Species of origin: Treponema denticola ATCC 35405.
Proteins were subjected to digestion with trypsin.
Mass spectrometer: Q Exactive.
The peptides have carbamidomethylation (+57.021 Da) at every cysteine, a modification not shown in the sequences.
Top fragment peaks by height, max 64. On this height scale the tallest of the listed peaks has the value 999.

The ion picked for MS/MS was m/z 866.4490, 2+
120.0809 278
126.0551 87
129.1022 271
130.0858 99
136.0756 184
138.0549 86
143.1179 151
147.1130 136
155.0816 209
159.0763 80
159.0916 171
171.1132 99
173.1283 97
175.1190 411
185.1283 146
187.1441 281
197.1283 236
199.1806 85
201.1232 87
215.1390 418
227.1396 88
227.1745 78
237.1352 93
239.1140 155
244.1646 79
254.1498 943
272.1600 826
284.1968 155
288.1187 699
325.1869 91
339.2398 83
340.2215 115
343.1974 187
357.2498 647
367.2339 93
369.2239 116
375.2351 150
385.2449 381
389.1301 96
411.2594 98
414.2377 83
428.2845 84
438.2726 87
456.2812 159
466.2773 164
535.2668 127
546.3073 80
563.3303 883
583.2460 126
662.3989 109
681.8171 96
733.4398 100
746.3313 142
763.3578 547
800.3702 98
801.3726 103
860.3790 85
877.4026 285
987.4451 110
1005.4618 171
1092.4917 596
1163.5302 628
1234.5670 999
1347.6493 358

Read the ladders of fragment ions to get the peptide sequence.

Taking the precursor at m/z 866.4490 with its charge of 2+, we get a neutral mass of 1730.883 Da.

y ions in order from the C-terminus, measured from water plus a proton (19.018):
y1 175.1190: +156.1012 = R
y3 375.2351: +200.1161 = a mass that would fit L/I + S, or T + V
y4 535.2668: +160.0317 = C(+57.02)
y6 763.3578: +228.0910 = a mass that would fit M + P, or N + N
y7 877.4026: +114.0448 = N
y8 1005.4618: +128.0592 = Q
y9 1092.4917: +87.0299 = S
y10 1163.5302: +71.0385 = A
y11 1234.5670: +71.0368 = A
y12 1347.6493: +113.0823 = L/I
Delta (MH+ - last y): 384.24 = an unresolved gap

Reading the b ions from the N-terminus, with a proton (1.007) as the start:
b2 215.1390: +214.1317 = a mass that would fit L/I + T
b3 272.1600: +57.0210 = G
b4 385.2449: +113.0849 = L/I

That gives [gap 214.1317]GLLAASQN[gap 228.0910]C[gap 200.1161]R; these steps do not settle the rest. Any L could be I.

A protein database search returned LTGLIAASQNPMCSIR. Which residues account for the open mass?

LT accounts for the 214.1317 gap (calc. 214.132).
PM accounts for the 228.0910 gap (calc. 228.093).
SI accounts for the 200.1161 gap (calc. 200.116).
The whole peptide comes to 1730.881 Da, against 1730.883 measured.

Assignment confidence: 99%
Fragment assignments: 175.1190 (y1), 375.2351 (y3), 535.2668 (y4), 763.3578 (y6), 877.4026 (y7), 1005.4618 (y8), 1092.4917 (y9), 1163.5302 (y10), 1234.5670 (y11), 1347.6493 (y12), 215.1390 (b2), 272.1600 (b3), 385.2449 (b4), 746.3313 (y6-17), 860.3790 (y7-17), 987.4451 (y8-18), 197.1283 (b2-18), 254.1498 (b3-18), 367.2339 (b4-18), 187.1441 (a2), 244.1646 (a3), 357.2498 (a4), 143.1179 (int(GL-28)), 159.0763 (int(TG)), 171.1132 (int(GL)), 173.1283 (int(SI-28)), 185.1283 (int(IA)), 199.1806 (int(LI-28)), 201.1232 (int(SI)), 227.1745 (int(LI)), 284.1968 (int(GLI)), 343.1974 (int(IAAS)), 389.1301 (int(PMC))